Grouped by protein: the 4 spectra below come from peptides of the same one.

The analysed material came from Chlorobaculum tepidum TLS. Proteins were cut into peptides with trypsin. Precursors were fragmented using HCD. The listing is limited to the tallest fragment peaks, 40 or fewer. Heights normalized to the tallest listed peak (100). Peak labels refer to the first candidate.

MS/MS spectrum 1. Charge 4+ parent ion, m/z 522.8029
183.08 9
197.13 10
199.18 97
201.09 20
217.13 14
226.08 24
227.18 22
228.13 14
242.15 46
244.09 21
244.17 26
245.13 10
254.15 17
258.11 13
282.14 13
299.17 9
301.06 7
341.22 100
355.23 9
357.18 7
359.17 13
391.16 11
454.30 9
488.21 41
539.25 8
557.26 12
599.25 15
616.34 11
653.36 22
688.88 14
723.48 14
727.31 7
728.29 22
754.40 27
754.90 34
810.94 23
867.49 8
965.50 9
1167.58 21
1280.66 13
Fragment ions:
y3: 341.22
a2: 199.18
internal IGA: 242.15
y14^2 M+1: 754.90
y14^2: 754.40
y2: 244.17
y15^2: 810.94
y12^2: 653.36
b2: 227.18
y7: 723.48
y13^2: 688.88
y4: 454.30
b4: 355.23
y16^2: 867.49
Possible peptides:
1) LIGALIMAHSDDKGLVLPPK	very strong

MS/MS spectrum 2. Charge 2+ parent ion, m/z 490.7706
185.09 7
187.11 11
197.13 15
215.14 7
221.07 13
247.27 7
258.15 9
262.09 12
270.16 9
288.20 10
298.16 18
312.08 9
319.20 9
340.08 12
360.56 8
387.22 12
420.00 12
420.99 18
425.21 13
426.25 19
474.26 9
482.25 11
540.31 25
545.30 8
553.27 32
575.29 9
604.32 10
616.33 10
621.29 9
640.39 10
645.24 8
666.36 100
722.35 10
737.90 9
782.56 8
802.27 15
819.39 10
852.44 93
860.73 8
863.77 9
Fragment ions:
y5: 666.36
y6: 852.44
y4: 553.27
b2-NH3: 298.16
y3: 425.21
prec-NH3^2: 482.25
Possible peptides:
1) KWIQSYR	very strong

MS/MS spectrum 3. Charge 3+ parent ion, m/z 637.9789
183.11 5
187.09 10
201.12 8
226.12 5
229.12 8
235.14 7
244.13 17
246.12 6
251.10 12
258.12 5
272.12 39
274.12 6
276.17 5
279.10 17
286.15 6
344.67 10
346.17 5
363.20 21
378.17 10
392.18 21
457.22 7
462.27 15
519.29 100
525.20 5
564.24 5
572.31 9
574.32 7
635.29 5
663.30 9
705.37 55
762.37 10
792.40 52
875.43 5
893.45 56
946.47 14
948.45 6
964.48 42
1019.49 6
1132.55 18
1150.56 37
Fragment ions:
y5: 519.29
y8: 893.45
y6: 705.37
y7: 792.40
y9: 964.48
b3: 272.12
y10: 1150.56
internal LDY: 392.18
y3: 363.20
y10-H2O: 1132.55
internal DY: 279.10
a3: 244.13
y4: 462.27
y9-H2O: 946.47
internal DY-CO: 251.10
b7: 762.37
y6-NH3^2: 344.67
internal DYV: 378.17
b6: 663.30
internal LD-CO: 201.12
internal LD: 229.12
internal SW: 274.12
internal SW-CO: 246.12
b8: 948.45
internal VW: 286.15
b9: 1019.49
y3-NH3: 346.17
internal DYVW: 564.24
y2: 276.17
internal WA: 258.12
y8-H2O: 875.43
Possible peptides:
1) DGVLDYVWATSWGVSTR	very strong

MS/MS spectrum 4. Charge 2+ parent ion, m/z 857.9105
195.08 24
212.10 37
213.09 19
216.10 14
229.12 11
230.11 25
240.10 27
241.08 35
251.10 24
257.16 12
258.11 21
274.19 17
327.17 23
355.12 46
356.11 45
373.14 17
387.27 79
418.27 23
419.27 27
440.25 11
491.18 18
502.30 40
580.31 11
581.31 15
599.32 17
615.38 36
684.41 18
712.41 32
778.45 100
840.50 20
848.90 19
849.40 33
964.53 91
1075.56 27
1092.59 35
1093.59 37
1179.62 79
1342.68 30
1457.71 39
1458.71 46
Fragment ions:
y6: 778.45
y7: 964.53
y3: 387.27
y9: 1179.62
b3-H2O: 355.12
y11 M+1: 1458.71
b3-NH3: 356.11
y4: 502.30
y11: 1457.71
y8 M+1: 1093.59
y5: 615.38
y8: 1092.59
b2-NH3: 241.08
prec-H2O^2 M+1: 849.40
y10: 1342.68
b2-H2O: 240.10
y8-NH3: 1075.56
a2: 230.11
internal YS: 251.10
b2: 258.11
prec-H2O^2: 848.90
y2: 274.19
b3: 373.14
y9-H2O^2: 581.31
internal SQ: 216.10
y2-NH3: 257.16
internal ID: 229.12
Possible peptides:
1) QEDYSQWYIDLVR	very strong

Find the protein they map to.
Proline--tRNA ligase (proS, Q8KCD1).

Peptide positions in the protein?
QEDYSQWYIDLVR (9-21), KWIQSYR (120-126), DGVLDYVWATSWGVSTR (246-262), LIGALIMAHSDDKGLVLPPK (263-282).

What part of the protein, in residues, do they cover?
The peptides include 57 of the 481 residues of the protein (12%).